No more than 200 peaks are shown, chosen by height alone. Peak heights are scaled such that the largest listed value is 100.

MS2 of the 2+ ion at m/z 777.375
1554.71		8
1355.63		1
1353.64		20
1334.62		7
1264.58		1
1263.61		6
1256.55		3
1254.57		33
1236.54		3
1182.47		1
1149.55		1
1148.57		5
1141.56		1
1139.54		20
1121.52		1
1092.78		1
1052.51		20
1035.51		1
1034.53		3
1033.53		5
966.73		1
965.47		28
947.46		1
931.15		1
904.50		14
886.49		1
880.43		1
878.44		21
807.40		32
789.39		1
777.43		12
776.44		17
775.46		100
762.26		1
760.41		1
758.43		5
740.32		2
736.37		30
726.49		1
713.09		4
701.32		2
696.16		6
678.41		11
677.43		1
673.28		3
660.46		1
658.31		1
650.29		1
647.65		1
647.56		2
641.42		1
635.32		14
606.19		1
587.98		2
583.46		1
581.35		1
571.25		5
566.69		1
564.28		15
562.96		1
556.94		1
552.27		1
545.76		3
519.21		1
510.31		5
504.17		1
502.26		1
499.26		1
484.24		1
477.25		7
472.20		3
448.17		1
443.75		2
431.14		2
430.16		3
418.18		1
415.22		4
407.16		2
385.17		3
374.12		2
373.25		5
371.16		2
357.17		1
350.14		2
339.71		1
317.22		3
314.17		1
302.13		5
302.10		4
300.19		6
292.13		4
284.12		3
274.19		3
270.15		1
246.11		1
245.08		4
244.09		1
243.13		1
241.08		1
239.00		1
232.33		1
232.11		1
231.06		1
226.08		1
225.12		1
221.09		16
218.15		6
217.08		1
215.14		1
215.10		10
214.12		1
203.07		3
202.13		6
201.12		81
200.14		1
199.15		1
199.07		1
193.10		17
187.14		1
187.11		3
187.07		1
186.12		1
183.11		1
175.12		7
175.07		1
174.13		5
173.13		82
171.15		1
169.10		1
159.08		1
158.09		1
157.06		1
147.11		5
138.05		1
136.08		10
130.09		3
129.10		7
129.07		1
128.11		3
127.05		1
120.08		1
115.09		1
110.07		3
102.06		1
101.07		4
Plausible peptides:
* TVVDSSSAATASC(+57.02)VAK	firm
Calculated monoisotopic mass: 1552.7403 Da; Matched intensity: 56%; Bond coverage: 14 of 15; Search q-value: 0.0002; Protein: Uncharacterized protein (Tb11.02.0980, Q386G2); Protein positions: 590-605; Measured neutral mass: 1552.735 Da; Residues whose order the peaks leave open: T1-V2
Marked peaks:
* 173.13 = a(2)
* 201.12 = b(2)
* 1254.57 = y(13)
* 807.40 = y(8)
* 736.37 = y(7)
* 965.47 = y(10)
* 878.44 = y(9)
* 1353.64 = y(14)
* 1052.51 = y(11)
* 1139.54 = y(12)
* 564.28 = y(5)
* 635.32 = y(6)
* 215.10 = VD internal
* 477.25 = y(4)
* 129.10 = y(1)-H2O
* 300.19 = b(3)
* 218.15 = y(2)
* 202.13 = b(2) isotope
* 302.13 = VDS internal
* 174.13 = a(2) isotope
* 147.11 = y(1)
* 415.22 = b(4)
* 203.07 = DS internal
* 130.09 = y(1)-NH3
* 187.11 = VD-CO internal
* 284.12 = VDS-H2O internal
* 317.22 = y(3)
* 658.31 = b(7)-H2O
* 418.18 = ASC(+57.02)V internal
* 1121.52 = y(12)-H2O
* 183.11 = b(2)-H2O
* 484.24 = b(5)-H2O
* 314.17 = VVD internal
* 947.46 = y(10)-H2O
* 159.08 = SA internal
* 157.06 = SS-H2O internal
* 171.15 = VV-CO internal
* 175.07 = SS internal
* 789.39 = y(8)-H2O
* 200.14 = y(2)-H2O
* 199.15 = VV internal
* 246.11 = SSA internal

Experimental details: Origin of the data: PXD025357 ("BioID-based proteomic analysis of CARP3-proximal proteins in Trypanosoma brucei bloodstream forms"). The sample comes from Trypanosoma brucei. Proteolysis: trypsin. MS/MS acquired on Q Exactive. Note that fragments of known charge are reported as if singly charged.